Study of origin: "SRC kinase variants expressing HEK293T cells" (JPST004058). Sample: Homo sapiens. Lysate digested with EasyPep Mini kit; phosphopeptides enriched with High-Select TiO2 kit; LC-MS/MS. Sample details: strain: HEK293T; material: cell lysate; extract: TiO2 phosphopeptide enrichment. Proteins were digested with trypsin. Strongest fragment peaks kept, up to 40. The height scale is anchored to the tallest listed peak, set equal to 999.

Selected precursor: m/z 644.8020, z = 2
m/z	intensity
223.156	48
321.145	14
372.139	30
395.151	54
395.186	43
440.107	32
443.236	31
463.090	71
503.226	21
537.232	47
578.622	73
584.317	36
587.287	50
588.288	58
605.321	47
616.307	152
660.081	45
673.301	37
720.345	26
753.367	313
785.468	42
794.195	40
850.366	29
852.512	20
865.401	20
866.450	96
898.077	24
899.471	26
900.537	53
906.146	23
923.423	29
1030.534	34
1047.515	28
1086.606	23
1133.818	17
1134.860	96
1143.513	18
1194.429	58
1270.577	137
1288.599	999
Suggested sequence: DSGYLHLLY[+79.9663]K
ID confidence: confident, 99%
Modifications: phosphorylation on Y9; Calculated monoisotopic mass: 1287.5901 Da; Share of listed intensity explained: 54%; Bond coverage: 5 of 9; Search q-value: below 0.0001; Protein: Nuclear pore complex protein Nup214 (NUP214, P35658); Organism: Homo sapiens
Ions assigned: y3 = 503.226, y9++ = 587.287, y4 = 616.307, y5 = 753.367, y6 = 866.450, p = 1288.599